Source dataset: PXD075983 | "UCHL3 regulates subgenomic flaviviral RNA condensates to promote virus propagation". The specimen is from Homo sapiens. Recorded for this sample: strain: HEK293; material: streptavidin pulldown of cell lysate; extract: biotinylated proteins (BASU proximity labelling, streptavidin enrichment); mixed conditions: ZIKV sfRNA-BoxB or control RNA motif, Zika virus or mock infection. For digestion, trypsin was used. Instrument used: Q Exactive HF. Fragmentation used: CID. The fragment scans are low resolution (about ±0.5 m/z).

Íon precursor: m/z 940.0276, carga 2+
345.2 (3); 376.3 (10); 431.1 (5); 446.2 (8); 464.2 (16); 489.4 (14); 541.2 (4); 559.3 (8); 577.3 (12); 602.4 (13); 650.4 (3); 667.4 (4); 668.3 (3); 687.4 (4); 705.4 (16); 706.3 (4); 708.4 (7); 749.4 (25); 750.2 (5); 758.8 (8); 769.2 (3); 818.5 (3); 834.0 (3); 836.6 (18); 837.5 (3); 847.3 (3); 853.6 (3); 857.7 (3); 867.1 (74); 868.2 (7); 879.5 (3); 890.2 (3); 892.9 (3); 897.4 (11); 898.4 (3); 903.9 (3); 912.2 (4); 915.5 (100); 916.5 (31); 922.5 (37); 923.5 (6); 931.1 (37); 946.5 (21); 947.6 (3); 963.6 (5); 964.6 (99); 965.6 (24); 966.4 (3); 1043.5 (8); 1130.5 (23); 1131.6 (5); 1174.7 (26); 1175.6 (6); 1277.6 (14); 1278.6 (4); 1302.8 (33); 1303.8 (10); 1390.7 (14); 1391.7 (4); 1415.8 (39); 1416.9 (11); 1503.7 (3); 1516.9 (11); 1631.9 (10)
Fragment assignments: 464.2 [y4], 577.3 [y5 +I], 705.4 [y6 +Q], 915.5 [y8 +PL], 1043.5 [y9 +Q], 1130.5 [y10 +S], 1277.6 [y11 +F], 1390.7 [y12 +L], 1503.7 [y13 +I], 376.3 [b1 +[+304.2071]-A], 489.4 [b2 +I], 602.4 [b3 +L], 749.4 [b4 +F], 836.6 [b5 +S], 964.6 [b6 +Q], 1174.7 [b8 +PL], 1302.8 [b9 +Q], 1415.8 [b10 +I], 1516.9 [b11 +T], 1631.9 [b12 +D], 345.2 [y3-H2O], 446.2 [y4-H2O], 559.3 [y5-H2O], 687.4 [y6-H2O], 897.4 [y8-H2O], 946.5 [b6-H2O], 931.1 [precursor-H2O++], 706.3 [y6 isotope], 750.2 [b4 isotope], 837.5 [b5 isotope], 916.5 [y8 isotope], 965.6 [b6 isotope], 1131.6 [y10 isotope], 1175.6 [b8 isotope], 1278.6 [y11 isotope], 1303.8 [b9 isotope], 1391.7 [y12 isotope], 1416.9 [b10 isotope]
Peptide candidates:
- [+304.2071]-AILFSQPLQITDTQ, 99%
Modifications: a TMTpro tag on the N-terminus; Calculated monoisotopic mass: 1878.0423 Da; Precursor error: -0.9 ppm; Intensity explained: 77%; Backbone bonds with an ion: 11 of 13; Protein match: NHL repeat-containing protein 2 (NHLRC2, Q8NBF2)